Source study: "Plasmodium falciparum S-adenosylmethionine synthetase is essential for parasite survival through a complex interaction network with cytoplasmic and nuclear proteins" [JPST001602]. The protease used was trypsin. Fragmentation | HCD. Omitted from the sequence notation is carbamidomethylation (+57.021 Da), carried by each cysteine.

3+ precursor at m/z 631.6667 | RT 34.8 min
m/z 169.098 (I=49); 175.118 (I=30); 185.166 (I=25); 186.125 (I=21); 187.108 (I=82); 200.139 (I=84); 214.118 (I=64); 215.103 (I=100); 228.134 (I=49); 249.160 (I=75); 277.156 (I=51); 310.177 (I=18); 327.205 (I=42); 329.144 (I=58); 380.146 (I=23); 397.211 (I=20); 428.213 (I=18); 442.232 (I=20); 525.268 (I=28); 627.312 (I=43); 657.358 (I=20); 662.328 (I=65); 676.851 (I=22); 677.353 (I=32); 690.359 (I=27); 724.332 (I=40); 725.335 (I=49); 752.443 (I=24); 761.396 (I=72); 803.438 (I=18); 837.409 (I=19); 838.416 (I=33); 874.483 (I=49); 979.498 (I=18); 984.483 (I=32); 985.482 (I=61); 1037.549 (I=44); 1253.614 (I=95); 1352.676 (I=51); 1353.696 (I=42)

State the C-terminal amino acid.
It is lysine (K).

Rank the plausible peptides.
1. VDVNIVSEYIVHNTYK - 99%

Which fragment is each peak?
186.125 → int VN-CO
187.108 → a2
200.139 → int NI-CO
214.118 → int VN
215.103 → b2
228.134 → int NI
249.160 → int YI-CO
277.156 → int YI
310.177 → y2
327.205 → int VNI
329.144 → int DVN
380.146 → int SEY
428.213 → b4
442.232 → int DVNI
525.268 → y4
627.312 → y10^2
662.328 → y5
676.851 → y11^2
677.353 → y11^2 13C
761.396 → y6
838.416 → b8-H2O
874.483 → y7
1037.549 → y8
1253.614 → y10
1352.676 → y11

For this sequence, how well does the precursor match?
The calculated m/z equals 631.6633; accordingly, the error equals +5.4 ppm.

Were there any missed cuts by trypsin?
Zero.

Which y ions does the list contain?
y2, y4, y5, y6, y7, y8, y10 and y11.